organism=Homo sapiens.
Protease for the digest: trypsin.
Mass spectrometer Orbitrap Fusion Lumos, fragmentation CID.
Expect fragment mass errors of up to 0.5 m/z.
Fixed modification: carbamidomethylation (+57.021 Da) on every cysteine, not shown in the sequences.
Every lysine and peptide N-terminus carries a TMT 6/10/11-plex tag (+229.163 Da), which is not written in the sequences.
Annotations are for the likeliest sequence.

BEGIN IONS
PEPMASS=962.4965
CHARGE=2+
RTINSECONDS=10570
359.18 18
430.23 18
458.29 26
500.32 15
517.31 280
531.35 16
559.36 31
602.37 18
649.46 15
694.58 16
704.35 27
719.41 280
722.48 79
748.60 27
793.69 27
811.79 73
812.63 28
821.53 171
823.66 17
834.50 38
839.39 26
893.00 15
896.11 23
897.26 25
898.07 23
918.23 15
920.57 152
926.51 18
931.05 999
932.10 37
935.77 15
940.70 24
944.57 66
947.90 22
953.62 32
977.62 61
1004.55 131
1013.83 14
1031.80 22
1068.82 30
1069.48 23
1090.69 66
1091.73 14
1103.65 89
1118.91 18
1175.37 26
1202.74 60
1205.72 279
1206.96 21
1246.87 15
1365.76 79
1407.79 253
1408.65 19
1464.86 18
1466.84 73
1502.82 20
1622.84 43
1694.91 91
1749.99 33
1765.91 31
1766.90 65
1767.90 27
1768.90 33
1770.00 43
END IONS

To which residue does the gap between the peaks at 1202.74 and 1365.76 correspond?
Difference 163.02, in line with tyrosine (Y) (residue mass 163.06).

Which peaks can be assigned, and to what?
458.29 is b2; 517.31 is y4; 531.35 is a3; 559.36 is b3; 704.35 is b4-H2O; 719.41 is y6; 722.48 is b4; 821.53 is b5; 834.50 is y7; 920.57 is b6; 953.62 is precursor-H2O^2; 977.62 is b7; 1004.55 is y9; 1090.69 is b8; 1091.73 is b8+i; 1103.65 is y10; 1202.74 is y11; 1205.72 is b9; 1365.76 is y12; 1407.79 is b11; 1408.65 is b11+i; 1464.86 is b12; 1466.84 is y13; 1622.84 is a13; 1749.99 is b14

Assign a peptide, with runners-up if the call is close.
PMTYVVGIDSDGWVR
Posterior probability: 0.99